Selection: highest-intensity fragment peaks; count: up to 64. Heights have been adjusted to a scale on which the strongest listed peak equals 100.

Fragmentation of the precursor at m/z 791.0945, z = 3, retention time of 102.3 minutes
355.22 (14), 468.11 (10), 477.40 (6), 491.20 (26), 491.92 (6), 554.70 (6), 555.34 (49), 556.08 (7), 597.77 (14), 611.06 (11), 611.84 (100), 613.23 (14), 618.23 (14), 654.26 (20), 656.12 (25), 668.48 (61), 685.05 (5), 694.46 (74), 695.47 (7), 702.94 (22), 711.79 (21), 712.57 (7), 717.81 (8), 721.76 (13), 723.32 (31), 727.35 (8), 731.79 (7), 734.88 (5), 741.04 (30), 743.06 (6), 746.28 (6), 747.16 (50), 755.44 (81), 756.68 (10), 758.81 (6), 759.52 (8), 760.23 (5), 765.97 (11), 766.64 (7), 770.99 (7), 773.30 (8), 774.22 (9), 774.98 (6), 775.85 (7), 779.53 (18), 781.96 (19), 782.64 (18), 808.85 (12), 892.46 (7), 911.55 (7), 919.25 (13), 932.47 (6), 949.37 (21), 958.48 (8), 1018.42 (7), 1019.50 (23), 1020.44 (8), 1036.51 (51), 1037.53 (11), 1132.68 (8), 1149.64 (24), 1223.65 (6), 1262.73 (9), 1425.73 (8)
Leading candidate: (tmt)-QLFHPEQLISGK(tmt)EDSAN
Est. probability: 0.99
Matched intensity: 66%
Bond coverage: 12 of 16
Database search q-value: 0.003
Source protein: Tubulin alpha chain (PAPYR_3322, A0ABQ8UMB2)
Organism: Paratrimastix pyriformis
Identified fragments:
355.22 14 ?
468.11 10 ?
477.40 6 ?
491.20 26 b6++
491.92 6 ?
554.70 6 ?
555.34 49 b7++
556.08 7 ?
597.77 14 ?
611.06 11 ?
611.84 100 b8++
613.23 14 b12+++
618.23 14 ?
654.26 20 ?
656.12 25 b13+++
668.48 61 b9++
685.05 5 ?
694.46 74 b14+++
695.47 7 ?
702.94 22 b10-H2O++
711.79 21 b10++
712.57 7 ?
717.81 8 ?
721.76 13 ?
723.32 31 b15+++
727.35 8 ?
731.79 7 ?
734.88 5 ?
741.04 30 ?
743.06 6 ?
746.28 6 ?
747.16 50 b16+++
755.44 81 b4
756.68 10 ?
758.81 6 ?
759.52 8 ?
760.23 5 ?
765.97 11 ?
766.64 7 ?
770.99 7 ?
773.30 8 ?
774.22 9 ?
774.98 6 ?
775.85 7 ?
779.53 18 ?
781.96 19 ?
782.64 18 ?
808.85 12 y13++
892.46 7 y6
911.55 7 ?
919.25 13 b12++
932.47 6 y7-NH3
949.37 21 y7
958.48 8 ?
1018.42 7 y8-H2O
1019.50 23 y8-NH3
1020.44 8 y8-NH3 13C
1036.51 51 y8
1037.53 11 y8 13C
1132.68 8 ?
1149.64 24 y9
1223.65 6 ?
1262.73 9 y10
1425.73 8 ?

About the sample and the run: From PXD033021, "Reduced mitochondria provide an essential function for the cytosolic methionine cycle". Taxonomy: Paratrimastix pyriformis. Experimental condition: material: cells; tmt channels: differential centrifugation subcellular fractions (LOPIT). Enzymatic digestion was performed using trypsin. Measured on Orbitrap Fusion (CID). Expect fragment mass errors of up to 0.5 m/z.